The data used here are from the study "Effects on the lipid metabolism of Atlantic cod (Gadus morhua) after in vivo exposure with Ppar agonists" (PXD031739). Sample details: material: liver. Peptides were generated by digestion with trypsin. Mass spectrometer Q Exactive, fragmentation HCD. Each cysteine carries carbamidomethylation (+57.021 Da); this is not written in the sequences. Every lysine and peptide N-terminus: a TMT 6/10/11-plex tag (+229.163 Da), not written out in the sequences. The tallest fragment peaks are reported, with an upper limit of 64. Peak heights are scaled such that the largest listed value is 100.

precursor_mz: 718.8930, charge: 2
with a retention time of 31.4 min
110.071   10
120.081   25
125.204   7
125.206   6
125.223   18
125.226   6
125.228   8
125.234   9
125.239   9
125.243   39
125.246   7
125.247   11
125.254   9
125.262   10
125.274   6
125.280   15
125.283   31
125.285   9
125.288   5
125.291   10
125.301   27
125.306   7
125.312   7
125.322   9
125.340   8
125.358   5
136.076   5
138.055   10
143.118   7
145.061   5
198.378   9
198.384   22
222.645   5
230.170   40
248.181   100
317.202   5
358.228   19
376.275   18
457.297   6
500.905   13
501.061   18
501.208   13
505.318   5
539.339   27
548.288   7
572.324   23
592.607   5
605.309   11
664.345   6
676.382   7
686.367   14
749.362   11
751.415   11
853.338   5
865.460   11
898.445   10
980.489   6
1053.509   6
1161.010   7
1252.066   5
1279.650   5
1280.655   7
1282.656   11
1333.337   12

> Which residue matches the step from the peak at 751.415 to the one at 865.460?
The residue mass of asparagine (N) is 114.043, which matches the gap of 114.045.

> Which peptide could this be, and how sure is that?
QVDNPDYK [high]

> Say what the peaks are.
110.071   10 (?)
120.081   25 (?)
125.204   7 (?)
125.206   6 (?)
125.223   18 (?)
125.226   6 (?)
125.228   8 (?)
125.234   9 (?)
125.239   9 (?)
125.243   39 (?)
125.246   7 (?)
125.247   11 (?)
125.254   9 (?)
125.262   10 (?)
125.274   6 (?)
125.280   15 (?)
125.283   31 (?)
125.285   9 (?)
125.288   5 (?)
125.291   10 (?)
125.301   27 (?)
125.306   7 (?)
125.312   7 (?)
125.322   9 (?)
125.340   8 (?)
125.358   5 (?)
136.076   5 (imm(Y))
138.055   10 (?)
143.118   7 (?)
145.061   5 (?)
198.378   9 (?)
198.384   22 (?)
222.645   5 (?)
230.170   40 (cleaved tag)
248.181   100 (?)
317.202   5 (?)
358.228   19 (b1)
376.275   18 (y1)
457.297   6 (b2)
500.905   13 (?)
501.061   18 (?)
501.208   13 (?)
505.318   5 (?)
539.339   27 (y2)
548.288   7 (?)
572.324   23 (b3)
592.607   5 (?)
605.309   11 (?)
664.345   6 (?)
676.382   7 (?)
686.367   14 (b4)
749.362   11 (?)
751.415   11 (y4)
853.338   5 (?)
865.460   11 (y5)
898.445   10 (b6)
980.489   6 (y6)
1053.509   6 (?)
1161.010   7 (?)
1252.066   5 (?)
1279.650   5 (?)
1280.655   7 (?)
1282.656   11 (?)
1333.337   12 (?)

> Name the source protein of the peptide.
Calreticulin (A0A8C4ZGV9), residues 282 to 289.

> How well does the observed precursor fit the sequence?
Calc. m/z 718.8929, error +0.1 ppm.

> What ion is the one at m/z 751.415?
The ion observed at m/z 751.415 is y4. It represents the last 4 residues (PDYK), charge 1+.

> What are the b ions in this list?
b1, b2, b3, b4 and b6.